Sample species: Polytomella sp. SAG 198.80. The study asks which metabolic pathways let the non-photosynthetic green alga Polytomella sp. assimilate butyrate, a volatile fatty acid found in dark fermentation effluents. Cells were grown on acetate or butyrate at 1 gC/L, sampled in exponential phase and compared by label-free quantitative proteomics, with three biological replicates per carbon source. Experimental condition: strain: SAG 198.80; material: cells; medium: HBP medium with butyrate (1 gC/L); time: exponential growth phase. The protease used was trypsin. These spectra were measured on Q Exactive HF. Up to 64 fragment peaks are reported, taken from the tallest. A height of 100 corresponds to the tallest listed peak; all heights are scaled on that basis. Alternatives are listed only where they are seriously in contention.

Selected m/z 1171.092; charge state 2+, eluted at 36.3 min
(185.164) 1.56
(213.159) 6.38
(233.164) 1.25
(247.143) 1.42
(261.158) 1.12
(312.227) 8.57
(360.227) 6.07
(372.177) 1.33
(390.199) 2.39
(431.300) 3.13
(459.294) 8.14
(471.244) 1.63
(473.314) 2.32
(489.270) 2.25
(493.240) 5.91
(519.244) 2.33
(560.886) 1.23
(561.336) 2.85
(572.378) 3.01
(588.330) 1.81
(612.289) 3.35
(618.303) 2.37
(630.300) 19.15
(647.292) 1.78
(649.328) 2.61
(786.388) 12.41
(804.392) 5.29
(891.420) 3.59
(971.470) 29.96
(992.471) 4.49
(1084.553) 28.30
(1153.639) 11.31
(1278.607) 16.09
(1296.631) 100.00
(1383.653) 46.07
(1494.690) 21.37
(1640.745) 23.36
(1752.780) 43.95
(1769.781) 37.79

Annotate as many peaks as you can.
493.240: y5
630.300: y6
786.388: y8
971.470: y10
1084.553: y11
1296.631: y13
1383.653: y14
213.159: b2
312.227: b3
459.294: b4
572.378: b5
612.289: y6-H2O
1494.690: y15-NH3
1752.780: y17-NH3
185.164: a2
431.300: a4
233.164: int. FI-CO
247.143: int. VF
261.158: int. FI
360.227: int. LVF
372.177: int. IEE
390.199: int. FIE
473.314: int. LVFI
489.270: int. VFIE
519.244: int. FIEE

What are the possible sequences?
VLVFIEEQSPDIGQGVHGMGTK [almost certain]

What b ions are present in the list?
b2, b3, b4 and b5.